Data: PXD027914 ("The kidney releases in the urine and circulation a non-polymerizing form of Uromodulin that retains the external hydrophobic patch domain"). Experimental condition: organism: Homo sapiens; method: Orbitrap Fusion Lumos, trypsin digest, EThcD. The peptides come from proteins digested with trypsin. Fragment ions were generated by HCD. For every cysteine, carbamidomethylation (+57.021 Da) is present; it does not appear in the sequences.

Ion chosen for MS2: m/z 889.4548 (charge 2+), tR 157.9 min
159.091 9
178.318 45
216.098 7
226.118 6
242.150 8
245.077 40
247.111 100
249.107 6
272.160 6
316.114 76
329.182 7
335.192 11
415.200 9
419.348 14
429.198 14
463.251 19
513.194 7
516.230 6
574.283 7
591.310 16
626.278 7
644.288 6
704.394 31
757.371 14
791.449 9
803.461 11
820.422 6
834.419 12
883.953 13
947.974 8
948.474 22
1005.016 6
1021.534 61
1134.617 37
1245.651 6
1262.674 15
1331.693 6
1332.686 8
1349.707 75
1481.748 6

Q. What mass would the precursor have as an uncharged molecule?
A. With 1.00728 as the proton mass, (m/z − 1.00728) × 2 = 1776.895 Da.

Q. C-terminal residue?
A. Lysine [K].

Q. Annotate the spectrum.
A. 316.114 b3, 1349.707 y13, 1021.534 y10, 245.077 b2, 1134.617 y11, 704.394 y7, 463.251 y5, 591.310 y6, 1262.674 y12, 429.198 b4, 757.371 b7, 803.461 y8, 335.192 y3, 242.150 QL internal, 1332.686 y13-NH3, 216.098 SQ internal, 329.182 ISQ internal, 574.283 y6-NH3, 626.278 b6-H2O, 644.288 b6, 1245.651 y12-NH3, 516.230 b5, 1331.693 y13-H2O, 272.160 AIS internal

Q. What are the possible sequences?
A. {"DEAISQLMSVIQGATSK": "99%"}